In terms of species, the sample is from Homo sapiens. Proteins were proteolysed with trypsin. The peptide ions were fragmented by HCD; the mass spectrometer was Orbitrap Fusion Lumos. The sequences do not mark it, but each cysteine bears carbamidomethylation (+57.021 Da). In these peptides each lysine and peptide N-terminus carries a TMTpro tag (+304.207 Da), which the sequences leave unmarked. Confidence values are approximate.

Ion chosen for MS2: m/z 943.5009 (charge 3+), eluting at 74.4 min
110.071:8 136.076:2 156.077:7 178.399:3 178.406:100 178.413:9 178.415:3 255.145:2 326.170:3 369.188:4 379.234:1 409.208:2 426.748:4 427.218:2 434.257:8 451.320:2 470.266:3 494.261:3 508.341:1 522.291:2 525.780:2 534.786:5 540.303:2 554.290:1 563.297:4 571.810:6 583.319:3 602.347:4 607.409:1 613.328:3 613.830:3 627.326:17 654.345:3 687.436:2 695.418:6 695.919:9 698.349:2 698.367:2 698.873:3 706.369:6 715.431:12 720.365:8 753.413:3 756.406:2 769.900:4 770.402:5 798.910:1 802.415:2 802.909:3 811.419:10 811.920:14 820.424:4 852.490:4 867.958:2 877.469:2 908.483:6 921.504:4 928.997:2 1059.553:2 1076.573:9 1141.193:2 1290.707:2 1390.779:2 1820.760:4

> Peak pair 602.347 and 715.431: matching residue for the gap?
The spacing of 113.084 matches leucine or isoleucine (L/I), whose residue mass is 113.084.

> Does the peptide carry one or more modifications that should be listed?
No reportable modification.

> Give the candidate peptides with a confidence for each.
EPAIHSEGQWVTLPAPLDTINVH
Match confidence: 99%
Next best: none

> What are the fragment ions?
627.326: b9(2+), 715.431: b4, 1076.573: y10, 720.365: b10(2+), 434.257: b1, 110.071: Imm-H, 156.077: y1, 908.483: y8, 534.786: b7(2+), 770.402: b11(2+)+i, 602.347: b3, 426.748: b5(2+), 769.900: b11(2+), 563.297: b8(2+), 369.188: y3, 852.490: b5, 820.424: b12(2+), 921.504: b6-18, 470.266: b6(2+), 583.319: y5, 654.345: int(PLDTIN), 494.261: int(PAPLD), 326.170: int(PLD), 867.958: b13-18(2+), 540.303: int(PLDTI), 1290.707: y12, 427.218: int(PLDT), 698.349: y6, 255.145: y2, 687.436: a4, 525.780: b7-18(2+), 1059.553: y10-17, 554.290: b8-18(2+), 379.234: int(LPAP)

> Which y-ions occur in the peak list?
y1, y2, y3, y5, y6, y8, y10 and y12.